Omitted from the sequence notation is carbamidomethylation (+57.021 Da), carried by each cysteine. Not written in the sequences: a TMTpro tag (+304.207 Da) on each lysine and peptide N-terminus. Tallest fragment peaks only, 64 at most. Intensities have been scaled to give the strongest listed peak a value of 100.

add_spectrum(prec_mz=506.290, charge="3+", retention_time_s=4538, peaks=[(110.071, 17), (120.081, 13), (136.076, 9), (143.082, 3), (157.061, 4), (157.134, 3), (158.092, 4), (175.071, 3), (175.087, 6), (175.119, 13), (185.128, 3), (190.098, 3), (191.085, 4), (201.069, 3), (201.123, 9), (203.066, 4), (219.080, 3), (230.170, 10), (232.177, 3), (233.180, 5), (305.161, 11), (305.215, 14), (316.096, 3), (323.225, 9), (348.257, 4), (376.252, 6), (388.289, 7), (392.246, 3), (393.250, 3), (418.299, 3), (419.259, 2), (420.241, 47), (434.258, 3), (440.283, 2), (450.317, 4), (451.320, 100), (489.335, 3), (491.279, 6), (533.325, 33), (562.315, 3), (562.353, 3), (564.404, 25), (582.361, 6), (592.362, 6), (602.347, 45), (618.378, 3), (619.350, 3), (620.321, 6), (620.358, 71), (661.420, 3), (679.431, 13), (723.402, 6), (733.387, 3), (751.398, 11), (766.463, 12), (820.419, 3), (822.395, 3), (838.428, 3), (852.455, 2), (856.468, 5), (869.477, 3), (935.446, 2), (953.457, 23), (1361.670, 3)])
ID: DISMSDLK - very high, 99%
Mods: only the fixed ones
Chemical formula: C53[13C]14H115N11[15N]4O21S
Bond coverage: 7 of 7
What each peak is:
451.320	y1
564.404	y2
679.431	y3
766.463	y4
420.241	b1
533.325	b2
620.358	b3
751.398	b4
838.428	b5
953.457	b6
661.420	y3-H2O
602.347	b3-H2O
733.387	b4-H2O
820.419	b5-H2O
935.446	b6-H2O
392.246	a1
592.362	a3
723.402	a4
175.071	internal SD-CO
191.085	internal SM-CO
201.069	internal SM-H2O
201.123	internal IS
203.066	internal SD
219.080	internal SM
305.215	tag ion

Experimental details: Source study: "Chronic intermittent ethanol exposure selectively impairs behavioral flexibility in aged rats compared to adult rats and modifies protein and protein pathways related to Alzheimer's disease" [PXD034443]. The sample under study is from Rattus norvegicus. Sample details: material: hippocampus; time: young adult (8 weeks old at start); tmt mix: ethanol gavage and water gavage rats; fraction: 1. Enzymatic digestion was performed using trypsin. Run on Q Exactive HF.